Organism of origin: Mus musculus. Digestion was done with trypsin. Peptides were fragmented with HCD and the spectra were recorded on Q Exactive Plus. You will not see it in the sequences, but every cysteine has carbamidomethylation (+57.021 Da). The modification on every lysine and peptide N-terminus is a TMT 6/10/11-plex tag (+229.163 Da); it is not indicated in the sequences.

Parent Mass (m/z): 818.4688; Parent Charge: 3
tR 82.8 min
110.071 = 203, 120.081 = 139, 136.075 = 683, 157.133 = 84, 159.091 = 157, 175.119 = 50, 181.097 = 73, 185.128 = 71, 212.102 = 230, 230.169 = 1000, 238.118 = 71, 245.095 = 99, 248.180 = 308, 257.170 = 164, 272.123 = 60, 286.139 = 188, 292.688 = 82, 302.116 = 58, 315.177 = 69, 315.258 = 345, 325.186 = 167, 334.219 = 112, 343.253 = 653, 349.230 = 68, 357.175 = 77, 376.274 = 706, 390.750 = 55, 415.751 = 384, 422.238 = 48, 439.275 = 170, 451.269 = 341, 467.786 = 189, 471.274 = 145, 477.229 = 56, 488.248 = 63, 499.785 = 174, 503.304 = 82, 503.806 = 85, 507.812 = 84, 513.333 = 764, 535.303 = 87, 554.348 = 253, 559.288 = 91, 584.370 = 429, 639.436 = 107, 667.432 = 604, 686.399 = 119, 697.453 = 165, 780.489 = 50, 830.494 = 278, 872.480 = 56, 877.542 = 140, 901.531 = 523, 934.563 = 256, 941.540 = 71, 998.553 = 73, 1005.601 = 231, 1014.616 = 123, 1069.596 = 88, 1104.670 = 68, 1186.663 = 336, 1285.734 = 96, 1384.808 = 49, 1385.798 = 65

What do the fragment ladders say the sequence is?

Taking the precursor at m/z 818.4688 with its charge of 3+, we get a neutral mass of 2452.385 Da.

y series read C-terminus first; origin at water plus a proton (19.018):
y1 376.274: +357.256 = K(+229.16)
y2 513.333: +137.059 = H
y3 584.370: +71.037 = A
y4 697.453: +113.083 = L/I
y6 941.540: +244.087 = perhaps D + E, or M(+15.99) + P (order unknown)
y7 998.553: +57.013 = G
y8 1069.596: +71.043 = A
MH+ - last y ion: 1383.80 = an unresolved gap

b ladder from the N-terminus, baseline proton = 1.007:
b1 343.253: +342.246 = L/I with the terminal +229.16
b3 554.348: +211.095 = perhaps N + P (order unknown)
b4 667.432: +113.084 = L/I
b5 830.494: +163.062 = Y
b6 901.531: +71.037 = A
b7 1014.616: +113.085 = L/I
b9 1186.663: +172.047 = perhaps D + G (order unknown)
b10 1285.734: +99.071 = V
b11 1384.808: +99.074 = V

Partial sequence: L[gap 211.095]LYAL[gap 172.047]VVAG[gap 244.087]LAHK. Any L could be I.

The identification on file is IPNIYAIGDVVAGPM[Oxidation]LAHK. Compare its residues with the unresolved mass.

PN accounts for the 211.095 gap (calc. 211.096).
GD accounts for the 172.047 gap (calc. 172.048).
PM[Oxidation] accounts for the 244.087 gap (calc. 244.088).
The whole peptide comes to 2452.392 Da, against 2452.385 measured.

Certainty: 0.99
Peak labels: 376.27 y1, 513.33 y2, 257.17 y2^2, 584.37 y3, 292.69 y3^2, 697.45 y4, 349.23 y4^2, 941.54 y6, 471.27 y6^2, 998.55 y7, 499.79 y7^2, 1069.60 y8, 535.30 y8^2, 343.25 b1, 554.35 b3, 667.43 b4, 830.49 b5, 901.53 b6, 1014.62 b7, 1186.66 b9, 1285.73 b10, 1384.81 b11, 780.49 y5-CH4SO, 877.54 y6-CH4SO, 439.28 y6-CH4SO^2, 934.56 y7-CH4SO, 467.79 y7-CH4SO^2, 1005.60 y8-CH4SO, 503.30 y8-CH4SO^2, 1104.67 y9-CH4SO, 315.26 a1, 639.44 a4, 157.13 internal AI-CO, 185.13 internal AI, 212.10 internal PN, 245.10 internal PM[Oxidation], 272.12 internal GDV, 286.14 internal IGD, 302.12 internal GPM[Oxidation], 325.19 internal PNI, 357.18 internal AIGD, 488.25 internal PNIY, 559.29 internal PNIYA, 110.07 H immonium, 136.08 Y immonium, 230.17 intact tag, 503.81 y8-CH4SO^2 M+1